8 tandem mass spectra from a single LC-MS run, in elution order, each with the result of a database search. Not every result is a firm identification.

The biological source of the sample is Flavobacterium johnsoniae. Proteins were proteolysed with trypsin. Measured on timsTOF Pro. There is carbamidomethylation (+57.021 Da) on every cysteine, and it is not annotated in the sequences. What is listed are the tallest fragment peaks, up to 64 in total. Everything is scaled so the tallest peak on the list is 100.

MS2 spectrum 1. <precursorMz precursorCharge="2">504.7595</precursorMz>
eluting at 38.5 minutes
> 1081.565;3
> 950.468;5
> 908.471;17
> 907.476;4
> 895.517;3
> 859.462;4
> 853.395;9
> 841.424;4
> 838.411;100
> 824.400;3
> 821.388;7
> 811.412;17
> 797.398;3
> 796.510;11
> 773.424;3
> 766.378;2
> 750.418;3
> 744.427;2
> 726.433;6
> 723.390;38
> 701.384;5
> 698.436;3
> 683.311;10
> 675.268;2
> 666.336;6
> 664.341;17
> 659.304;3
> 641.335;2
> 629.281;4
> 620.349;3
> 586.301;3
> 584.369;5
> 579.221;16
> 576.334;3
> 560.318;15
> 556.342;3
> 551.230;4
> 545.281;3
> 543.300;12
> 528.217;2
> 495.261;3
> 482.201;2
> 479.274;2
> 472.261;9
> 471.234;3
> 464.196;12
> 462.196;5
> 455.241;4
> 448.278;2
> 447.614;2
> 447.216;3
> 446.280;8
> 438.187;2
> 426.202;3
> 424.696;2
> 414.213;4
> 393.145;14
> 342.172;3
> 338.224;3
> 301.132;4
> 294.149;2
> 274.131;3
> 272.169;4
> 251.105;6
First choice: GLDYNWLK, probability 95%
PTMs: none; Calculated mass: 1007.5076 Da; Share of listed intensity explained: 45%; Protein: SusC-like TonB-dependent receptor (Fjoh_4095, A5FCH0)
Peak labels:
> 1081.565;3 = ?
> 950.468;5 = ?
> 908.471;17 = ?
> 907.476;4 = ?
> 895.517;3 = ?
> 859.462;4 = ?
> 853.395;9 = ?
> 841.424;4 = ?
> 838.411;100 = y6
> 824.400;3 = ?
> 821.388;7 = y6-NH3
> 811.412;17 = ?
> 797.398;3 = ?
> 796.510;11 = ?
> 773.424;3 = ?
> 766.378;2 = ?
> 750.418;3 = ?
> 744.427;2 = ?
> 726.433;6 = ?
> 723.390;38 = y5
> 701.384;5 = ?
> 698.436;3 = ?
> 683.311;10 = ?
> 675.268;2 = ?
> 666.336;6 = ?
> 664.341;17 = ?
> 659.304;3 = ?
> 641.335;2 = ?
> 629.281;4 = ?
> 620.349;3 = ?
> 586.301;3 = ?
> 584.369;5 = ?
> 579.221;16 = internal DYNW
> 576.334;3 = ?
> 560.318;15 = y4
> 556.342;3 = ?
> 551.230;4 = ?
> 545.281;3 = ?
> 543.300;12 = y4-NH3
> 528.217;2 = ?
> 495.261;3 = ?
> 482.201;2 = ?
> 479.274;2 = ?
> 472.261;9 = ?
> 471.234;3 = ?
> 464.196;12 = internal YNW
> 462.196;5 = ?
> 455.241;4 = ?
> 448.278;2 = ?
> 447.614;2 = ?
> 447.216;3 = ?
> 446.280;8 = y3
> 438.187;2 = ?
> 426.202;3 = ?
> 424.696;2 = ?
> 414.213;4 = internal NWL
> 393.145;14 = ?
> 342.172;3 = ?
> 338.224;3 = ?
> 301.132;4 = ?
> 294.149;2 = ?
> 274.131;3 = ?
> 272.169;4 = ?
> 251.105;6 = ?

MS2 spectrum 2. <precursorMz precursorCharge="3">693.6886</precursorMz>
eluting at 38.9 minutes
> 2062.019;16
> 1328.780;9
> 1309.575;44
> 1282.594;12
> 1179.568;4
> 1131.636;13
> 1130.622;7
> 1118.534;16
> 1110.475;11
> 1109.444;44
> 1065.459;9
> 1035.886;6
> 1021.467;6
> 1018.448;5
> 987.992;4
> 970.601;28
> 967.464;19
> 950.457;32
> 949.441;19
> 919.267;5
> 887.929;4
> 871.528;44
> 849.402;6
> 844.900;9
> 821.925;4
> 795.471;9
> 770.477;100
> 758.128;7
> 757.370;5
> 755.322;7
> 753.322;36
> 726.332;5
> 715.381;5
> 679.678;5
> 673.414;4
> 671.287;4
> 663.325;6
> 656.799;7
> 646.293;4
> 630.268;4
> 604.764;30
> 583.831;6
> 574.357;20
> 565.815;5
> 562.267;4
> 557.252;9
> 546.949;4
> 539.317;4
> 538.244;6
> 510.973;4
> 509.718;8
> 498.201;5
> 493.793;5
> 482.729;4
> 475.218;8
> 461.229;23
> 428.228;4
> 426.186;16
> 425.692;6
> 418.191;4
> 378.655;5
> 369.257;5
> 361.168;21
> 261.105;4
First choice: MIHGPGCPVCVTPVSLINK, probability 90%
PTMs: only the fixed ones; Calculated mass: 2078.0475 Da; Share of listed intensity explained: 45%; Protein: Hydrogenase expression/formation protein HypD (Fjoh_3912, A5FCZ4)
Peak labels:
> 2062.019;16 = ?
> 1328.780;9 = ?
> 1309.575;44 = b12
> 1282.594;12 = ?
> 1179.568;4 = ?
> 1131.636;13 = ?
> 1130.622;7 = y10
> 1118.534;16 = ?
> 1110.475;11 = ?
> 1109.444;44 = ?
> 1065.459;9 = ?
> 1035.886;6 = ?
> 1021.467;6 = ?
> 1018.448;5 = ?
> 987.992;4 = ?
> 970.601;28 = y9
> 967.464;19 = ?
> 950.457;32 = ?
> 949.441;19 = b9
> 919.267;5 = ?
> 887.929;4 = ?
> 871.528;44 = y8
> 849.402;6 = ?
> 844.900;9 = ?
> 821.925;4 = ?
> 795.471;9 = ?
> 770.477;100 = y7
> 758.128;7 = ?
> 757.370;5 = ?
> 755.322;7 = ?
> 753.322;36 = b7
> 726.332;5 = ?
> 715.381;5 = ?
> 679.678;5 = ?
> 673.414;4 = y6
> 671.287;4 = ?
> 663.325;6 = ?
> 656.799;7 = ?
> 646.293;4 = b12-H2O(2+)
> 630.268;4 = ?
> 604.764;30 = b11(2+)
> 583.831;6 = ?
> 574.357;20 = y5
> 565.815;5 = y10(2+)
> 562.267;4 = ?
> 557.252;9 = ?
> 546.949;4 = ?
> 539.317;4 = ?
> 538.244;6 = ?
> 510.973;4 = ?
> 509.718;8 = ?
> 498.201;5 = ?
> 493.793;5 = ?
> 482.729;4 = ?
> 475.218;8 = b9(2+)
> 461.229;23 = ?
> 428.228;4 = ?
> 426.186;16 = ?
> 425.692;6 = b8(2+)
> 418.191;4 = ?
> 378.655;5 = ?
> 369.257;5 = ?
> 361.168;21 = ?
> 261.105;4 = ?

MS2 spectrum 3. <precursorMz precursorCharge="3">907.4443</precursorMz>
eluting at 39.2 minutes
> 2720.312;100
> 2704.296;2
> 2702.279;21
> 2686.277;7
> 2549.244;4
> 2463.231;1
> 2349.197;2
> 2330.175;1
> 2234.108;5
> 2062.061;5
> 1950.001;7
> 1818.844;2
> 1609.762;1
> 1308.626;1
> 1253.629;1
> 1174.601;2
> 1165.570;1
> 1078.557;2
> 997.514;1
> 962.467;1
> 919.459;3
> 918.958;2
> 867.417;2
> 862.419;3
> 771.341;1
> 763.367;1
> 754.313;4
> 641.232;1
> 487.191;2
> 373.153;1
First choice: GNSNNGNILINSNNGEALKELYEDK, probability 90%
PTMs: none; Calculated mass: 2719.3049 Da; Share of listed intensity explained: 75%; Protein: Transcriptional regulator, XRE family (Fjoh_4208, A5FC55)
Peak labels:
> 2720.312;100 = parent
> 2704.296;2 = ?
> 2702.279;21 = ?
> 2686.277;7 = ?
> 2549.244;4 = y23
> 2463.231;1 = ?
> 2349.197;2 = ?
> 2330.175;1 = b22
> 2234.108;5 = y20
> 2062.061;5 = ?
> 1950.001;7 = y17
> 1818.844;2 = ?
> 1609.762;1 = y14
> 1308.626;1 = ?
> 1253.629;1 = ?
> 1174.601;2 = y21(2+)
> 1165.570;1 = b22(2+)
> 1078.557;2 = ?
> 997.514;1 = b10
> 962.467;1 = ?
> 919.459;3 = y16(2+) isotope
> 918.958;2 = y16(2+)
> 867.417;2 = b9-NH3
> 862.419;3 = y15(2+)
> 771.341;1 = b8
> 763.367;1 = ?
> 754.313;4 = b8-NH3
> 641.232;1 = b7-NH3
> 487.191;2 = b5
> 373.153;1 = b4

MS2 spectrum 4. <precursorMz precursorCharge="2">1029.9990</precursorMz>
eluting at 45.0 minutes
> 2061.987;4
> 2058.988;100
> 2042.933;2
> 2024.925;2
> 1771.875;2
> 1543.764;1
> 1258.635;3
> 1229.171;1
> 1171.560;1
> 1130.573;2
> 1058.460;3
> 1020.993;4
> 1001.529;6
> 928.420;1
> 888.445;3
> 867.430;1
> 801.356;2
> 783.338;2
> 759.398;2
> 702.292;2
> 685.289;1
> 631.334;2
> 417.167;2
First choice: EGTEVGEVQEIEQDIVER, probability 99%
PTMs: none; Calculated mass: 2057.9753 Da; Share of listed intensity explained: 91%
Peak labels:
> 2061.987;4 = ?
> 2058.988;100 = parent
> 2042.933;2 = ?
> 2024.925;2 = ?
> 1771.875;2 = y15
> 1543.764;1 = y13
> 1258.635;3 = y10
> 1229.171;1 = ?
> 1171.560;1 = b11
> 1130.573;2 = y9
> 1058.460;3 = b10
> 1020.993;4 = parent-H2O(2+)
> 1001.529;6 = y8
> 928.420;1 = ?
> 888.445;3 = y7
> 867.430;1 = ?
> 801.356;2 = b8
> 783.338;2 = b8-H2O
> 759.398;2 = y6
> 702.292;2 = b7
> 685.289;1 = ?
> 631.334;2 = y5
> 417.167;2 = b4

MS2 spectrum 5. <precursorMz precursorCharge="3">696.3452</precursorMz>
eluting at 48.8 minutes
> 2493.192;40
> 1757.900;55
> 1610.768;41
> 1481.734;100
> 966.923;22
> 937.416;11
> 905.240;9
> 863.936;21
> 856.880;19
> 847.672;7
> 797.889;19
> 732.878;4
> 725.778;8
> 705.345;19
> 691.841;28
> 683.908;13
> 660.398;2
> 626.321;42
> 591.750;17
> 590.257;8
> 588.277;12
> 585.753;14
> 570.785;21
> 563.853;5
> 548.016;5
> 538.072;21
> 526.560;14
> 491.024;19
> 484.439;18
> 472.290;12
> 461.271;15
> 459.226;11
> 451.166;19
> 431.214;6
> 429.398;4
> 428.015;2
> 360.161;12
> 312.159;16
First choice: ESLFEVMLNSDKENYIR, probability 90%
PTMs: none; Calculated mass: 2086.0041 Da; Share of listed intensity explained: 38%; Protein: 3-keto-alpha-glucoside-1,2-lyase/3-keto-2-hydroxy-glucal hydratase domain-containing protein (SAMN05444388_10431, A0A1M5M393)
Peak labels:
> 2493.192;40 = ?
> 1757.900;55 = ?
> 1610.768;41 = y13
> 1481.734;100 = y12
> 966.923;22 = ?
> 937.416;11 = ?
> 905.240;9 = ?
> 863.936;21 = ?
> 856.880;19 = ?
> 847.672;7 = ?
> 797.889;19 = ?
> 732.878;4 = ?
> 725.778;8 = ?
> 705.345;19 = b6
> 691.841;28 = y11(2+)
> 683.908;13 = ?
> 660.398;2 = ?
> 626.321;42 = y10(2+)
> 591.750;17 = ?
> 590.257;8 = ?
> 588.277;12 = ?
> 585.753;14 = ?
> 570.785;21 = ?
> 563.853;5 = ?
> 548.016;5 = ?
> 538.072;21 = ?
> 526.560;14 = ?
> 491.024;19 = ?
> 484.439;18 = ?
> 472.290;12 = ?
> 461.271;15 = ?
> 459.226;11 = b4-H2O
> 451.166;19 = ?
> 431.214;6 = ?
> 429.398;4 = ?
> 428.015;2 = ?
> 360.161;12 = internal EVM
> 312.159;16 = b3-H2O

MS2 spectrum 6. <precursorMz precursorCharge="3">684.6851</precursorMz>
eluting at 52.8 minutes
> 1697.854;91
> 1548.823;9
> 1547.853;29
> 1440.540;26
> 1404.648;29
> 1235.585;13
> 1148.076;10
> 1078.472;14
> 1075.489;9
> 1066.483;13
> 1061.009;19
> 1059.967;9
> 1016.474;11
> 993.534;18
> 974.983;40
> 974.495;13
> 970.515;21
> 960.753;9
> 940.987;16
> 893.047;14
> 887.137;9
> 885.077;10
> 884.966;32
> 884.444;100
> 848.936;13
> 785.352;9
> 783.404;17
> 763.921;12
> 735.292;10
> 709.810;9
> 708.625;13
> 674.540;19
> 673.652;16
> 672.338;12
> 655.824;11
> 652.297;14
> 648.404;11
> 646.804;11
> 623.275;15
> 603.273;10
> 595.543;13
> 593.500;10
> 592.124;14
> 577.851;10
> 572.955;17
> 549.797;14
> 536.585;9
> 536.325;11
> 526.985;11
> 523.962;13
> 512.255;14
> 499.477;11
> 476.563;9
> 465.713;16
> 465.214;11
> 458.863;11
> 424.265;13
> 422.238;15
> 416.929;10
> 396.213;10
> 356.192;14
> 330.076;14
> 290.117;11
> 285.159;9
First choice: NGIAMSEKDIEDTILAFGK, probability 90%
PTMs: none; Calculated mass: 2051.0245 Da; Share of listed intensity explained: 26%; Protein: 2,4-dienoyl-CoA reductase (SAMN05444388_104200, A0A1M5MJV0)
Peak labels:
> 1697.854;91 = ?
> 1548.823;9 = ?
> 1547.853;29 = ?
> 1440.540;26 = ?
> 1404.648;29 = b13
> 1235.585;13 = ?
> 1148.076;10 = ?
> 1078.472;14 = ?
> 1075.489;9 = ?
> 1066.483;13 = ?
> 1061.009;19 = ?
> 1059.967;9 = ?
> 1016.474;11 = ?
> 993.534;18 = y9
> 974.983;40 = ?
> 974.495;13 = ?
> 970.515;21 = ?
> 960.753;9 = ?
> 940.987;16 = y17(2+)
> 893.047;14 = ?
> 887.137;9 = ?
> 885.077;10 = ?
> 884.966;32 = ?
> 884.444;100 = y16(2+)
> 848.936;13 = y15(2+)
> 785.352;9 = ?
> 783.404;17 = y14(2+)
> 763.921;12 = ?
> 735.292;10 = ?
> 709.810;9 = ?
> 708.625;13 = ?
> 674.540;19 = ?
> 673.652;16 = ?
> 672.338;12 = ?
> 655.824;11 = ?
> 652.297;14 = b12(2+)
> 648.404;11 = y6
> 646.804;11 = ?
> 623.275;15 = ?
> 603.273;10 = ?
> 595.543;13 = ?
> 593.500;10 = ?
> 592.124;14 = ?
> 577.851;10 = ?
> 572.955;17 = ?
> 549.797;14 = ?
> 536.585;9 = ?
> 536.325;11 = ?
> 526.985;11 = ?
> 523.962;13 = ?
> 512.255;14 = ?
> 499.477;11 = ?
> 476.563;9 = ?
> 465.713;16 = ?
> 465.214;11 = b9-NH3(2+)
> 458.863;11 = ?
> 424.265;13 = ?
> 422.238;15 = y4
> 416.929;10 = ?
> 396.213;10 = ?
> 356.192;14 = b4
> 330.076;14 = ?
> 290.117;11 = internal AMS
> 285.159;9 = b3

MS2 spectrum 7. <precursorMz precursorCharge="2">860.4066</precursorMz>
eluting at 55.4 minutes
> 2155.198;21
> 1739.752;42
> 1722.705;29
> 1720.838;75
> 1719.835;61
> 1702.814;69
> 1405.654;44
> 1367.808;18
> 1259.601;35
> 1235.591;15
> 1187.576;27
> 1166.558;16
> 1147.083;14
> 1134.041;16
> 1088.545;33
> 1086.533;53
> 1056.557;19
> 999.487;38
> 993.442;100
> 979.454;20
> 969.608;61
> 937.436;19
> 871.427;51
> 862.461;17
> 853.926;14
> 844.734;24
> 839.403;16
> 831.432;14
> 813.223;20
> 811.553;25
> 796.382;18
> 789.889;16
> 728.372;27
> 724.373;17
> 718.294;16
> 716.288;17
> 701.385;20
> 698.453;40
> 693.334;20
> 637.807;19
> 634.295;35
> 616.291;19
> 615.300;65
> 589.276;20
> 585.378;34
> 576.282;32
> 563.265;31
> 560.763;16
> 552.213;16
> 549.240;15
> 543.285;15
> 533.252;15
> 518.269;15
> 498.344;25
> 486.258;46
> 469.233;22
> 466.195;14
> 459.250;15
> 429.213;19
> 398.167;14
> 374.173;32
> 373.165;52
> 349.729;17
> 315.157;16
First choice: GAWFATSQFGYQQTK, probability 99%
PTMs: none; Calculated mass: 1718.8053 Da; Share of listed intensity explained: 20%
Peak labels:
> 2155.198;21 = ?
> 1739.752;42 = ?
> 1722.705;29 = ?
> 1720.838;75 = ?
> 1719.835;61 = ?
> 1702.814;69 = ?
> 1405.654;44 = y12
> 1367.808;18 = ?
> 1259.601;35 = ?
> 1235.591;15 = ?
> 1187.576;27 = y10
> 1166.558;16 = ?
> 1147.083;14 = ?
> 1134.041;16 = ?
> 1088.545;33 = ?
> 1086.533;53 = y9
> 1056.557;19 = ?
> 999.487;38 = y8
> 993.442;100 = ?
> 979.454;20 = ?
> 969.608;61 = ?
> 937.436;19 = ?
> 871.427;51 = y7
> 862.461;17 = ?
> 853.926;14 = ?
> 844.734;24 = ?
> 839.403;16 = ?
> 831.432;14 = ?
> 813.223;20 = ?
> 811.553;25 = ?
> 796.382;18 = y13(2+)
> 789.889;16 = ?
> 728.372;27 = ?
> 724.373;17 = y6
> 718.294;16 = ?
> 716.288;17 = ?
> 701.385;20 = ?
> 698.453;40 = ?
> 693.334;20 = ?
> 637.807;19 = ?
> 634.295;35 = b6
> 616.291;19 = b6-H2O
> 615.300;65 = ?
> 589.276;20 = ?
> 585.378;34 = ?
> 576.282;32 = ?
> 563.265;31 = ?
> 560.763;16 = ?
> 552.213;16 = ?
> 549.240;15 = ?
> 543.285;15 = ?
> 533.252;15 = b5
> 518.269;15 = ?
> 498.344;25 = ?
> 486.258;46 = y4-H2O
> 469.233;22 = ?
> 466.195;14 = ?
> 459.250;15 = ?
> 429.213;19 = ?
> 398.167;14 = ?
> 374.173;32 = ?
> 373.165;52 = ?
> 349.729;17 = ?
> 315.157;16 = ?

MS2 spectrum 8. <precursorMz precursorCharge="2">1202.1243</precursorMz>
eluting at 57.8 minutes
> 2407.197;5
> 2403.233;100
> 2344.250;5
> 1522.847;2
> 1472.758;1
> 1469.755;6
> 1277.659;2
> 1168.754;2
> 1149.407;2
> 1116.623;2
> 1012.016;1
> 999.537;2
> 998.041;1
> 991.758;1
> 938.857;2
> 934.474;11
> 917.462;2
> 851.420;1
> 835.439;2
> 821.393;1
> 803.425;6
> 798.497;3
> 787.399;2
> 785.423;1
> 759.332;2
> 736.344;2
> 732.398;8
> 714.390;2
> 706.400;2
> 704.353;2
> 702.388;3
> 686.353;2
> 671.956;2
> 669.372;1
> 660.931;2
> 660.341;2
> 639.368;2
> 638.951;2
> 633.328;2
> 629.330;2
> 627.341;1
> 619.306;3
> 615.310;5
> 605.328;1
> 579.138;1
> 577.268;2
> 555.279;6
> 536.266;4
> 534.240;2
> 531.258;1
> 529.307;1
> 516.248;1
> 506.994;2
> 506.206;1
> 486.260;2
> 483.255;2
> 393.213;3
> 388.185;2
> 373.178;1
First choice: TGFIDVVAMPQTFGVATIYSASK, probability 60%
Peak labels:
> 2407.197;5 = ?
> 2403.233;100 = parent
> 2344.250;5 = ?
> 1522.847;2 = ?
> 1472.758;1 = ?
> 1469.755;6 = y14
> 1277.659;2 = ?
> 1168.754;2 = ?
> 1149.407;2 = ?
> 1116.623;2 = ?
> 1012.016;1 = ?
> 999.537;2 = ?
> 998.041;1 = ?
> 991.758;1 = ?
> 938.857;2 = ?
> 934.474;11 = b9
> 917.462;2 = ?
> 851.420;1 = ?
> 835.439;2 = ?
> 821.393;1 = ?
> 803.425;6 = b8
> 798.497;3 = ?
> 787.399;2 = ?
> 785.423;1 = b8-H2O
> 759.332;2 = ?
> 736.344;2 = ?
> 732.398;8 = b7
> 714.390;2 = b7-H2O
> 706.400;2 = ?
> 704.353;2 = ?
> 702.388;3 = ?
> 686.353;2 = ?
> 671.956;2 = ?
> 669.372;1 = ?
> 660.931;2 = ?
> 660.341;2 = ?
> 639.368;2 = ?
> 638.951;2 = ?
> 633.328;2 = b6
> 629.330;2 = ?
> 627.341;1 = ?
> 619.306;3 = ?
> 615.310;5 = b6-H2O
> 605.328;1 = a6
> 579.138;1 = ?
> 577.268;2 = ?
> 555.279;6 = y5
> 536.266;4 = ?
> 534.240;2 = ?
> 531.258;1 = internal PQTFG
> 529.307;1 = ?
> 516.248;1 = b5-H2O
> 506.994;2 = ?
> 506.206;1 = ?
> 486.260;2 = ?
> 483.255;2 = ?
> 393.213;3 = ?
> 388.185;2 = ?
> 373.178;1 = ?